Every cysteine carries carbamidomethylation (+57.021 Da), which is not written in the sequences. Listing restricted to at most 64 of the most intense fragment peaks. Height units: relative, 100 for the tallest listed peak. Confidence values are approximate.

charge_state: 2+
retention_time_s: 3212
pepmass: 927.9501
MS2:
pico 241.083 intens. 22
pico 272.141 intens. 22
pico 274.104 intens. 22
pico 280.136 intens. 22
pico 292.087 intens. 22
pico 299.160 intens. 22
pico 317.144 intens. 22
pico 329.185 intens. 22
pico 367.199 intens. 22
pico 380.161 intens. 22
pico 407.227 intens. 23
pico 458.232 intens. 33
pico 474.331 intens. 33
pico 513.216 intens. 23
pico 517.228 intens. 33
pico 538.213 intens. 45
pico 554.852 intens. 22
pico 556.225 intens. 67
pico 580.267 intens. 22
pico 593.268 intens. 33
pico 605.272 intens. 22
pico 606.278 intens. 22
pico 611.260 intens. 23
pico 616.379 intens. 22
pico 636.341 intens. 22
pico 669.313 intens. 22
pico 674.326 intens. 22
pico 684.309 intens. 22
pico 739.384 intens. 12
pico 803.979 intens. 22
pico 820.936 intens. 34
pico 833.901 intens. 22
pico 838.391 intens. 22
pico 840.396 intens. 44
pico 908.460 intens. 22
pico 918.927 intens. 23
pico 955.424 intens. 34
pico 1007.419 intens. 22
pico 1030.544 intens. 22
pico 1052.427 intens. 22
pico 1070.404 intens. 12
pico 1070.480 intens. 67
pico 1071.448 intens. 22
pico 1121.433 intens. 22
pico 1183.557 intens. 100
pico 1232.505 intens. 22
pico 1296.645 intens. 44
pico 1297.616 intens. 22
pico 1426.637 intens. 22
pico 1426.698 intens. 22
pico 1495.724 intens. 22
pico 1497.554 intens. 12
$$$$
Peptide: TLSQEILDDTKGDYEK
ID confidence: very likely, 90%
Close rivals: none
Calculated monoisotopic mass: 1853.8895 Da | Mass error: -2.1 ppm | Cleavages seen: 6 of 15 | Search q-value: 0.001 | Observed mass: 1853.886 Da | Order taken from the database: T1-E5, T10-K11, G12-K16
Peak identities:
593.268 → y5-H2O
611.260 → y5
840.396 → y7
955.424 → y8
1070.480 → y9
1183.557 → y10
1296.645 → y11

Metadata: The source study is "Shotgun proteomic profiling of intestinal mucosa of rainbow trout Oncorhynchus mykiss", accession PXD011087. Taxonomy: Oncorhynchus mykiss. Sample details: material: posterior intestinal mucosa; treatment: Yersinia ruckeri biotype 1 (CSF007-82) bath exposure; time: 3 days post exposure; extract: FASP tryptic digest. The proteins underwent trypsin digestion. Mass spectrometer: TripleTOF 5600.